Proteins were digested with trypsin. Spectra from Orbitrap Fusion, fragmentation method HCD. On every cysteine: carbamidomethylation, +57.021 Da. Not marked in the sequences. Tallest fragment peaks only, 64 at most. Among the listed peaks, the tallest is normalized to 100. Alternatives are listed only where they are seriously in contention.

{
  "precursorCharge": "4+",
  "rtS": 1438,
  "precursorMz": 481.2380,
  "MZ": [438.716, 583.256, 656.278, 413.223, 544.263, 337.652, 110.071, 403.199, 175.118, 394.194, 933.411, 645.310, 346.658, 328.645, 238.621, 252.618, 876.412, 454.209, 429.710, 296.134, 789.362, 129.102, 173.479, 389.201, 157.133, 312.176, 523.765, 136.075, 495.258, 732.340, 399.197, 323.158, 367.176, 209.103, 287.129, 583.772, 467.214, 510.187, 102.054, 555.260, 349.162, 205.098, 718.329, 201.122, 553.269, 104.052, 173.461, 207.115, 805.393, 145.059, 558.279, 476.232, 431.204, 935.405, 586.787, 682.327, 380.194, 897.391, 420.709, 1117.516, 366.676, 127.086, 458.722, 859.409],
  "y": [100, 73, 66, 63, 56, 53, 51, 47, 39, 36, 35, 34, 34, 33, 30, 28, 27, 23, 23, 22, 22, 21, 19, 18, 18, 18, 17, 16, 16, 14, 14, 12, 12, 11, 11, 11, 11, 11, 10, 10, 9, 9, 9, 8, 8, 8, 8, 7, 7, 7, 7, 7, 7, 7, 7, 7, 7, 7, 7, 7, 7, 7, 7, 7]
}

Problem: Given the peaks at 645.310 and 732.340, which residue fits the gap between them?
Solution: The separation is 87.030, consistent with serine (S) at residue mass 87.032.

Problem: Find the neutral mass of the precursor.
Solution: From (m/z − 1.00728) × 4 we get 1920.923 Da.

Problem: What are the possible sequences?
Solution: HAASHSTLAIGSGSTMTHR (very high)

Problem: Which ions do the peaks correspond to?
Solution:
175.118  y1
312.176  y2
413.223  y3
207.115  y3^2+
544.263  y4
645.310  y5
323.158  y5^2+
732.340  y6
366.676  y6^2+
789.362  y7
933.411  y9
467.214  y9^2+
209.103  b2
252.618  b5^2+
296.134  b6^2+
346.658  b7^2+
805.393  b8
403.199  b8^2+
438.716  b9^2+
495.258  b10^2+
523.765  b11^2+
349.162  b4-18
287.129  b6-18^2+
337.652  b7-18^2+
394.194  b8-18^2+
429.710  b9-18^2+
558.279  b12-18^2+
586.787  b13-18^2+
145.059  internal-GS
104.052  immonium M
110.071  immonium H

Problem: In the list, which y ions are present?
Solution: y1, y2, y3, y4, y5, y6, y7 and y9.

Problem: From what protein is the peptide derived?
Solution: Fibronectin (ROHU_018088, A0A498NCX8), residues 255 to 273; it is shared, with other genes numbering 1.

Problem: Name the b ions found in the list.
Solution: b2, b5, b6, b7, b8, b9, b10 and b11.